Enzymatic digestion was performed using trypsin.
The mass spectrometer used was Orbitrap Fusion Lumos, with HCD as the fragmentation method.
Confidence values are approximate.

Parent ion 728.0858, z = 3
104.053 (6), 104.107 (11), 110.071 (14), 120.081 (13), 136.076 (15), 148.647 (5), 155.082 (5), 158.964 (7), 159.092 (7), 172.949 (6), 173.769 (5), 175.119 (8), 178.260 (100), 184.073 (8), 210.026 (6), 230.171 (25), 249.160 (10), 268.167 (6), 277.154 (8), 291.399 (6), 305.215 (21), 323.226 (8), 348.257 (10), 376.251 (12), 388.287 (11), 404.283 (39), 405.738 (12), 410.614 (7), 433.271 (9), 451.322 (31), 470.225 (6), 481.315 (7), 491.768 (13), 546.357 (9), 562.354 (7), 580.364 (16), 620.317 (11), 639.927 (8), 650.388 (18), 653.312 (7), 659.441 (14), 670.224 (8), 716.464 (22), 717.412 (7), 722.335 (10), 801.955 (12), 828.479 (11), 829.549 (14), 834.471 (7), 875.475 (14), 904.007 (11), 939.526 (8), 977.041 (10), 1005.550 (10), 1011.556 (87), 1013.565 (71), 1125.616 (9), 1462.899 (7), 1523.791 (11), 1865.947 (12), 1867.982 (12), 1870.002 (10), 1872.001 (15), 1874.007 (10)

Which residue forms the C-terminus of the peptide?
Lysine [K].

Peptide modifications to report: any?
Yes, the peptide carries a TMTpro tag on the N-terminus and a TMTpro tag on K14.

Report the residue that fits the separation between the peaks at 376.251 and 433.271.
Subtraction gives 57.020, which matches the residue mass of glycine (G) (57.021).

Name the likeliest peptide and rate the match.
- (tmtpro)-AGLLGLLEEMRDEK(tmtpro) [99%]

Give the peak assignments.
y1: 451.322
y2: 580.364
y5^2+: 491.768
y10: 1523.791
y12^2+: 875.475
y13^2+: 904.007
b1: 376.251
b2: 433.271
b3: 546.357
b4: 659.441
b5: 716.464
b6: 829.549
b12^2+: 801.955
y2-H2O: 562.354
y4-NH3: 834.471
a1: 348.257
imm M: 104.053
intact tag: 305.215

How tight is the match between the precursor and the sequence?
The theoretical value, m/z 728.0848, yields a relative error of +1.4 ppm.

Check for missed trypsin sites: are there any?
1, C-terminal to R11.